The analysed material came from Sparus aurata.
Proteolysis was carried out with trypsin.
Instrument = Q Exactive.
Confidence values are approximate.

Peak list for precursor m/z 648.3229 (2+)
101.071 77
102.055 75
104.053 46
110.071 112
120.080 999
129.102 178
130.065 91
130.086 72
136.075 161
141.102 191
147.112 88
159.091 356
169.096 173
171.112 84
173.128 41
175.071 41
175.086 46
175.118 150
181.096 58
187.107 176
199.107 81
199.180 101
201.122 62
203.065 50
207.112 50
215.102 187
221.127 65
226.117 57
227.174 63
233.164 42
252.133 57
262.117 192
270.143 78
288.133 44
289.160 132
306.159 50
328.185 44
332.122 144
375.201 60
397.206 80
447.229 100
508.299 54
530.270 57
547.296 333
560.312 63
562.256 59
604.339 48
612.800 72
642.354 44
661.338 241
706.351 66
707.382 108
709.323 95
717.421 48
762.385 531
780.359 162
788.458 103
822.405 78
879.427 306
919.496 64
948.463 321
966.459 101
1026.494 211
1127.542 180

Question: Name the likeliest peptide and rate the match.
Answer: APTFGDFLSQGR
ID confidence: 0.99
Close rivals: -

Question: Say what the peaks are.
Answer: y1 = 175.118, y4 = 447.229, y5 = 560.312, y6 = 707.382, y7 = 822.405, y8 = 879.427, y9 = 1026.494, y10 = 1127.542, y11^2+ = 612.800, b2 = 169.096, b3 = 270.143, b3-H2O = 252.133, a2 = 141.102, Q immonium = 101.071, F immonium = 120.080
Probably co-isolated: DSFWTNPQFR, charge 2, m/z 649.30; its peaks: b2 = 203.065, y4 = 547.296, y5 = 661.338, y6 = 762.385, y7 = 948.463